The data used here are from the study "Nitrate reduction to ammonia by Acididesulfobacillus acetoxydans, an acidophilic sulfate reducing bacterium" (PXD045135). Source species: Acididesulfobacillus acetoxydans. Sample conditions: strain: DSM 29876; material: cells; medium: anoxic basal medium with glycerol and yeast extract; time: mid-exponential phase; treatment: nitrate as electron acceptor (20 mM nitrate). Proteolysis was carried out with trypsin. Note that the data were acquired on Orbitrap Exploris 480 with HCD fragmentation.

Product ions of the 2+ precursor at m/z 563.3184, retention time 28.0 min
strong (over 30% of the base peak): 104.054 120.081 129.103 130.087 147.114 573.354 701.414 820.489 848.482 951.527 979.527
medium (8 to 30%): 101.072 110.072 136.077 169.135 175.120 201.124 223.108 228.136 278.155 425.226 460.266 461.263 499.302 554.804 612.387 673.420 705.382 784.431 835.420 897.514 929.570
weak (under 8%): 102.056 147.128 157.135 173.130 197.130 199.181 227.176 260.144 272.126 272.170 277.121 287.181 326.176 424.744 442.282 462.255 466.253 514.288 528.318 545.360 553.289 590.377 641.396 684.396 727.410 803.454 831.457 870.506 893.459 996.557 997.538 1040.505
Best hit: RVGFLQFMK - 0.99
Elemental formula: C53H84N14O11S; Theoretical neutral mass: 1124.6165 Da; Share of listed intensity explained: 69%; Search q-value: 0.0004; Protein's organism: Acididesulfobacillus acetoxydans; Observed mass: 1124.622 Da; Residues whose order the peaks leave open: R1-F4
Fragment ions: 147.114 [y1] | 278.155 [y2] | 425.226 [y3] | 553.289 [y4] | 460.266 [b4] | 573.354 [b5] | 287.181 [b5^2] | 701.414 [b6] | 848.482 [b7] | 424.744 [b7^2] | 979.527 [b8] | 129.103 [y1-H2O] | 130.087 [y1-NH3] | 260.144 [y2-H2O] | 684.396 [b6-NH3] | 831.457 [b7-NH3] | 545.360 [a5] | 673.420 [a6] | 820.489 [a7] | 951.527 [a8] | 554.804 [precursor-NH3^2] | 101.072 [imm. Q] | 104.054 [imm. M] | 120.081 [imm. F]
Likely interfering peptide: LNLGDIGGIPR [z=2] - 175.120 [y1] | 228.136 [b2] | 442.282 [y4] | 499.302 [y5] | 612.387 [y6] | 727.410 [y7] | 784.431 [y8]